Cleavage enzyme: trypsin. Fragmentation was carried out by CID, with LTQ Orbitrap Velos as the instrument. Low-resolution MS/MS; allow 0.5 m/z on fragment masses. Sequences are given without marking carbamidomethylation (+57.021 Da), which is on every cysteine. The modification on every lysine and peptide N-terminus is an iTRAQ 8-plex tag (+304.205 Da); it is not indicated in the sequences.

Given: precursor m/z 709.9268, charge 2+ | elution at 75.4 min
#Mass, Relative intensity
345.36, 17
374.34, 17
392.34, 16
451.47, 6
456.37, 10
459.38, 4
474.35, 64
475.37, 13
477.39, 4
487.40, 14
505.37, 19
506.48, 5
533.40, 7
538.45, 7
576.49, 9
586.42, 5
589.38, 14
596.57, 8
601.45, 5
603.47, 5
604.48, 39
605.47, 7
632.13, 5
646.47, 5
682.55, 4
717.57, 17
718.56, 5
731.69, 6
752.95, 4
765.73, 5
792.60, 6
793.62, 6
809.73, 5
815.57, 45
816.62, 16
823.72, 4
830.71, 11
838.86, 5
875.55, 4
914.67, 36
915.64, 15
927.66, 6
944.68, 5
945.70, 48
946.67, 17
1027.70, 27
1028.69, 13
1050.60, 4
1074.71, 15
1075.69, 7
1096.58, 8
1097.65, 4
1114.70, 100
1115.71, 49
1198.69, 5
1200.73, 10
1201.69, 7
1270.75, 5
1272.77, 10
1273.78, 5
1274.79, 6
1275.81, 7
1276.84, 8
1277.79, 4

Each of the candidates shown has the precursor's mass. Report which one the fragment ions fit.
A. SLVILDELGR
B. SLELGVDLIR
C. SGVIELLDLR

The answer is A. Matched b and y ion counts: 13 for A, 4 for B and 2 for C.

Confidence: 99%
Peak identities: 345.36 is y3; 392.34 is b1; 456.37 is y4-H2O; 474.35 is y4; 475.37 is y4 M+1; 477.39 is a2; 487.40 is b2-H2O; 505.37 is b2; 506.48 is b2 M+1; 576.49 is a3; 586.42 is b3-H2O; 589.38 is y5; 604.48 is b3; 605.47 is b3 M+1; 717.57 is b4; 718.56 is b4 M+1; 815.57 is y7; 816.62 is y7 M+1; 830.71 is b5; 914.67 is y8; 915.64 is y8 M+1; 927.66 is b6-H2O; 945.70 is b6; 946.67 is b6 M+1; 1027.70 is y9; 1028.69 is y9 M+1; 1074.71 is b7; 1075.69 is b7 M+1